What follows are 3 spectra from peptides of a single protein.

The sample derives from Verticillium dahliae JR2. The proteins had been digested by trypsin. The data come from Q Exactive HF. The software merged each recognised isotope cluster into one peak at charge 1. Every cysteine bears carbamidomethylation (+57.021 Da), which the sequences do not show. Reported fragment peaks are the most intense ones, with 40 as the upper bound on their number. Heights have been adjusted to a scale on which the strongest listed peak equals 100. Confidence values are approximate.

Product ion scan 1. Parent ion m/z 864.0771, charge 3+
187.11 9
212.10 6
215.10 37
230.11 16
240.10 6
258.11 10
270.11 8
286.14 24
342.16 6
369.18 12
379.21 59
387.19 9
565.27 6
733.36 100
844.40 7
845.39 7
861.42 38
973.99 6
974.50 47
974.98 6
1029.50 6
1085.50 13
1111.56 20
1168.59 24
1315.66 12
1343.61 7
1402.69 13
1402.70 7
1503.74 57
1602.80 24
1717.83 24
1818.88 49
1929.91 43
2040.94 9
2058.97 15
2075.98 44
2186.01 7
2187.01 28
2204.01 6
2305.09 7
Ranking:
* VDATQEQTDVTSFGHLQPAADGFR - 99%
Marked peaks:
187.11 9 a2
212.10 6 int. TQ-H2O
215.10 37 b2
230.11 16 int. TQ
240.10 6 int. QE-H2O
258.11 10 int. QE
270.11 8 n/a
286.14 24 b3
342.16 6 n/a
369.18 12 b4-H2O
379.21 59 y3
387.19 9 b4
565.27 6 y5
733.36 100 y7
844.40 7 y8-NH3
845.39 7 n/a
861.42 38 y8
973.99 6 n/a
974.50 47 y9
974.98 6 n/a
1029.50 6 y19-H2O++
1085.50 13 n/a
1111.56 20 y10
1168.59 24 y11
1315.66 12 y12
1343.61 7 n/a
1402.69 13 y13
1402.70 7 n/a
1503.74 57 y14
1602.80 24 y15
1717.83 24 y16
1818.88 49 y17
1929.91 43 y18-NH3
2040.94 9 n/a
2058.97 15 n/a
2075.98 44 y19
2186.01 7 y20-H2O
2187.01 28 y20-NH3
2204.01 6 n/a
2305.09 7 y21

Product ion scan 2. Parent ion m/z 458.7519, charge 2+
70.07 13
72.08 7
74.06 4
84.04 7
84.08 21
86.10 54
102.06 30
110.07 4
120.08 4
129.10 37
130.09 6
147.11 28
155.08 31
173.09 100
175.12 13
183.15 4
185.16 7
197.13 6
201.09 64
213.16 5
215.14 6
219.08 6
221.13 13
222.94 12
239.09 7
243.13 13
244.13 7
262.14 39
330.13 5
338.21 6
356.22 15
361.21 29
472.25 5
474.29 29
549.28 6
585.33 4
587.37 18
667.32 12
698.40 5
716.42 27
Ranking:
* AEEILVDK - 99%
Marked peaks:
70.07 13 n/a
72.08 7 imm V
74.06 4 n/a
84.04 7 imm E-H2O
84.08 21 imm K-NH3
86.10 54 imm L/I
102.06 30 imm E
110.07 4 n/a
120.08 4 n/a
129.10 37 y1-H2O
130.09 6 y1-NH3
147.11 28 y1
155.08 31 n/a
173.09 100 a2
175.12 13 n/a
183.15 4 n/a
185.16 7 int. LV-CO
197.13 6 n/a
201.09 64 b2
213.16 5 int. LV
215.14 6 int. EI-CO
219.08 6 n/a
221.13 13 n/a
222.94 12 n/a
239.09 7 n/a
243.13 13 int. EI
244.13 7 y2-H2O
262.14 39 y2
330.13 5 b3
338.21 6 int. EIL-H2O
356.22 15 int. EIL
361.21 29 y3
472.25 5 n/a
474.29 29 y4
549.28 6 n/a
585.33 4 n/a
587.37 18 y5
667.32 12 n/a
698.40 5 y6-H2O
716.42 27 y6

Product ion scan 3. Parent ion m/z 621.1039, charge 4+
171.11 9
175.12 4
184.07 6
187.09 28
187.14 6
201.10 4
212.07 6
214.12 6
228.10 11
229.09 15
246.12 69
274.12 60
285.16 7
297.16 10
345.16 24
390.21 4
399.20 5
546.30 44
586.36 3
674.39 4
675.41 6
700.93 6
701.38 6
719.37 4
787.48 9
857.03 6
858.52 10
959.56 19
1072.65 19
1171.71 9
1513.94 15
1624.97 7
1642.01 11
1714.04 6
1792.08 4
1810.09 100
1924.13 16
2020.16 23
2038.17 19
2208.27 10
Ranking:
* SWAVNNPAQLTKVLTALKGVQSR - 99%
Marked peaks:
171.11 9 int. AV
175.12 4 y1
184.07 6 n/a
187.09 28 n/a
187.14 6 n/a
201.10 4 int. NN-CO
212.07 6 n/a
214.12 6 int. VN
228.10 11 n/a
229.09 15 int. NN
246.12 69 a2
274.12 60 b2
285.16 7 int. AVN
297.16 10 int. PAQ
345.16 24 b3
390.21 4 y3
399.20 5 int. AVNN
546.30 44 y5
586.36 3 y11++
674.39 4 y6
675.41 6 n/a
700.93 6 y13++
701.38 6 n/a
719.37 4 n/a
787.48 9 y7
857.03 6 y16++
858.52 10 y8
959.56 19 y9
1072.65 19 y10
1171.71 9 y11
1513.94 15 y14
1624.97 7 y15-NH3
1642.01 11 y15
1714.04 6 n/a
1792.08 4 y17-H2O
1810.09 100 y17
1924.13 16 y18
2020.16 23 y19-H2O
2038.17 19 y19
2208.27 10 y21

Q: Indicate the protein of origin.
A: Catalase-peroxidase (katG, A0AA44WD45).

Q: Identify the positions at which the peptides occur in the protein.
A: SWAVNNPAQLTKVLTALKGVQSR (541-563), VDATQEQTDVTSFGHLQPAADGFR (605-628), AEEILVDK (639-646).

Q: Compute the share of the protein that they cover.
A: Covered residues: 55/772 (7%).